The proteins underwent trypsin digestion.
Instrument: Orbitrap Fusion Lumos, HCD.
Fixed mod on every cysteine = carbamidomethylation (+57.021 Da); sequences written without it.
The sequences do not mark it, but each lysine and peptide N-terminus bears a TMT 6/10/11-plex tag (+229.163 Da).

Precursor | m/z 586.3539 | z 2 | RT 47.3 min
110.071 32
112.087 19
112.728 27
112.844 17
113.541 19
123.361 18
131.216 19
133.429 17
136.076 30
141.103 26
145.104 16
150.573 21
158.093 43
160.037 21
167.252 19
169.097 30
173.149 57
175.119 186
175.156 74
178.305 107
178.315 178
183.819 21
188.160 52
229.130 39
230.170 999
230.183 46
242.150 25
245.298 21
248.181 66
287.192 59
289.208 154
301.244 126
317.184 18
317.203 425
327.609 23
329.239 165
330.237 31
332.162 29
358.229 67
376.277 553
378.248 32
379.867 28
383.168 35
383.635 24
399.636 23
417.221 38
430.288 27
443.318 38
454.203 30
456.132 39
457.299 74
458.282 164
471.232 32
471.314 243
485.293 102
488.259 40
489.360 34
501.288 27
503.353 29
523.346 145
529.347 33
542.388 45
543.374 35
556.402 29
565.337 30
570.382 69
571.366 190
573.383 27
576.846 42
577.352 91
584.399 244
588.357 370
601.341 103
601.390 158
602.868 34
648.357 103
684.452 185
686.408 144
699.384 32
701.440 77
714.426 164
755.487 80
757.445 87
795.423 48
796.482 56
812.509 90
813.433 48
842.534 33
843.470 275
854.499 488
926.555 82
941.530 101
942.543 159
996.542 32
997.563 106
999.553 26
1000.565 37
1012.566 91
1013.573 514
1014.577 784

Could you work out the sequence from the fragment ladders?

The precursor at m/z 586.3539 with charge 2+ has a neutral mass of 1170.693 Da.

Series: y; read from: C-terminus; start: water plus a proton (19.018):
y1 175.119: +156.101 = R
y ion 417.221: +242.102 = a gap (could be N + Q, in either order)
y ion 488.259: +71.038 = A
y ion 601.341: +113.082 = L/I
y ion 714.426: +113.085 = L/I
y ion 843.470: +129.044 = E
Step from the last y ion to MH+: 328.23 = V with the terminal +229.16

b series (read from the N-terminus; start 1.007, a proton):
b1 329.239: +328.232 = V with the terminal +229.16
b2 458.282: +129.043 = E
b3 571.366: +113.084 = L/I
b4 684.452: +113.086 = L/I
b5 755.487: +71.035 = A
b6 812.509: +57.022 = G
b7 926.555: +114.046 = N
From the final b ion to the whole peptide (MH+ minus water): 227.13 = a gap (could be A + R, or L/I + N, or Q + V, in either order)

Given the precursor mass, the b ion at 926.555 and the y ion at 175.119 break bonds that are 71.03 apart: A

The match is VEILAGNAR (calculated mass 1170.692 Da). Telling L from I takes more than these masses.

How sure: almost certain
Annotated peaks: cleaved tag 230.170, y8 843.470, b3 571.366, y1 175.119, b4 684.452, b1 329.239, b2 458.282, y7 714.426, a1 301.244, y6 601.341, precursor-H2O++ 577.352, b6 812.509, b7 926.555, b5 755.487, y1-NH3 158.093, y5 488.259, y2-NH3 229.130, y4 417.221, a3 543.374, y5-NH3 471.232, a2 430.288, internal LAG 242.150, imm R-NH3 112.087